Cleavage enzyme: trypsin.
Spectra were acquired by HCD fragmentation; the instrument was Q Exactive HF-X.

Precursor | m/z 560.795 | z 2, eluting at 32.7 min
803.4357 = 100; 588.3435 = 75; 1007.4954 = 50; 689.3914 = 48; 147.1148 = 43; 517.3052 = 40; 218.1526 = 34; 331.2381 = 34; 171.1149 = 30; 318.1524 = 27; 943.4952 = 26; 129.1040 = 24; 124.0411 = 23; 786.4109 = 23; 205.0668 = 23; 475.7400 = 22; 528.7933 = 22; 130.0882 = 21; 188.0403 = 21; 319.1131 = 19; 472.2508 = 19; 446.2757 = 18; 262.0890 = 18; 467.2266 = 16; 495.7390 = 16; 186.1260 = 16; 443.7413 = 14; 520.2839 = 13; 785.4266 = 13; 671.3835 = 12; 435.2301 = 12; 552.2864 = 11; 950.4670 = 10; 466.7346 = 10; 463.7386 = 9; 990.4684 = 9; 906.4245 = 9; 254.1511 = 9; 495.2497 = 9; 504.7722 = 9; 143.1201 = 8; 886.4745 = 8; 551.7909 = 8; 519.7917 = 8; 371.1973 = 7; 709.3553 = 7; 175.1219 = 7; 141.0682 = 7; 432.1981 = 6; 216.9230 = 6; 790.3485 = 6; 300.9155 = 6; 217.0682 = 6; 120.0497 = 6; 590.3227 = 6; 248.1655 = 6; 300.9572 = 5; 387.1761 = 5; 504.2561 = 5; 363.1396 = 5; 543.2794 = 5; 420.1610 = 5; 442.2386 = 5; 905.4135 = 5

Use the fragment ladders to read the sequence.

Precursor m/z 560.795 at 2+ works out to 1119.575 Da neutral mass.

y ladder from the C-terminus, baseline water + proton = 19.018:
y1 147.1148: +128.0970 = K
y2 218.1526: +71.0378 = A
y3 331.2381: +113.0855 = L/I
y? 517.3052: +186.0671 = tentatively W, or A + D, or E + G, order unknown
y? 588.3435: +71.0383 = A
y? 689.3914: +101.0479 = T
y? 803.4357: +114.0443 = N
y? 950.4670: +147.0313 = M(+15.99)
y? 1007.4954: +57.0284 = G
Gap from the last y ion to MH+: 113.09 = L/I

Reading from the N-terminal end, the b series starts at a proton (1.007):
b2 171.1149: +170.1076 = tentatively A + V, or G + L/I, order unknown
b3 318.1524: +147.0375 = M(+15.99)
b4 432.1981: +114.0457 = N
b? 790.3485: +358.1504 = residues not identified by this step
Difference between MH+ less water and the last b ion: 312.22 = residues not identified by this step

Reading, N- to C-terminus: LGM[Oxidation]NTA(186.0671 Da)LAK (unresolved stretches are given as masses). Read L as L or I.

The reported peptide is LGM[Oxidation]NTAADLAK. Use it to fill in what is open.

AD weighs 186.064, for the gap of 186.0671.
Total: 1119.559 Da calculated, 1119.575 Da from the precursor.

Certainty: firm
Labelled peaks:
803.44  y8
588.34  y6
1007.50  y10
689.39  y7
147.11  y1
517.31  y5
218.15  y2
331.24  y3
171.11  b2
318.15  b3
943.50  y10-CH4SO
129.10  y1-H2O
786.41  y8-NH3
205.07  int(GM[Oxidation])
475.74  y9++
528.79  prec-CH4SO++
130.09  y1-NH3
319.11  int(GM[Oxidation]N)
472.25  y10-CH4SO++
262.09  int(M[Oxidation]N)
467.23  y9-NH3++
495.74  y10-NH3++
443.74  y9-CH4SO++
785.43  y8-H2O
671.38  y7-H2O
552.29  prec-NH3++
950.47  y9
466.73  y9-H2O++
990.47  y10-NH3
254.15  b3-CH4SO
495.25  y10-H2O++
143.12  a2
886.47  y9-CH4SO
551.79  prec-H2O++
371.20  int(AADL)
432.20  b4
790.35  b8
504.26  y10++
363.14  int(M[Oxidation]NT)
420.16  int(GM[Oxidation]NT)